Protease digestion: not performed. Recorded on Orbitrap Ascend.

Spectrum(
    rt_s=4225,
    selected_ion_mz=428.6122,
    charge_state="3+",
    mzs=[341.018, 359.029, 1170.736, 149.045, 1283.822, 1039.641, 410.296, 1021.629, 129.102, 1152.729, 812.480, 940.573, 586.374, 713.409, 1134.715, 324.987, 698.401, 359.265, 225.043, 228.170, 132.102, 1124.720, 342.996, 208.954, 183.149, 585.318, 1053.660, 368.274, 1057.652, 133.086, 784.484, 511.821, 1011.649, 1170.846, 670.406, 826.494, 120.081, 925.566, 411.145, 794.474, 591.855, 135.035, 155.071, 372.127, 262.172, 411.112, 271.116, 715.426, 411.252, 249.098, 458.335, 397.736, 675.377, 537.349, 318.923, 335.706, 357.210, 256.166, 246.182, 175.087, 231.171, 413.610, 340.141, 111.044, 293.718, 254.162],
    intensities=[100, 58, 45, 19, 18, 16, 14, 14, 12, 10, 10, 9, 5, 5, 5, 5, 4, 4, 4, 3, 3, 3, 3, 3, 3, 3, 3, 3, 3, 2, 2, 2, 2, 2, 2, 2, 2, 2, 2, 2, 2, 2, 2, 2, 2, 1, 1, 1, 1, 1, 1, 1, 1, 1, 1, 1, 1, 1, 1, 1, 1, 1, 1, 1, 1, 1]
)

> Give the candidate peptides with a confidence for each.
IPRSPFKVKVL
Confidence: 0.99

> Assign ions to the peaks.
120.08: immonium F, 132.10: y1, 183.15: a2, 231.17: y2, 293.72: y5²⁺, 359.27: y3, 458.34: y4, 537.35: y9²⁺, 670.41: a6, 698.40: b6, 826.49: b7, 925.57: b8, 1053.66: b9, 1134.72: b10-H2O, 1152.73: b10, 1170.74: y10, 1283.82: parent

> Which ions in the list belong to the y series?
y1, y2, y3, y4, y5, y9 and y10.

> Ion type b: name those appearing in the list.
b6, b7, b8, b9 and b10.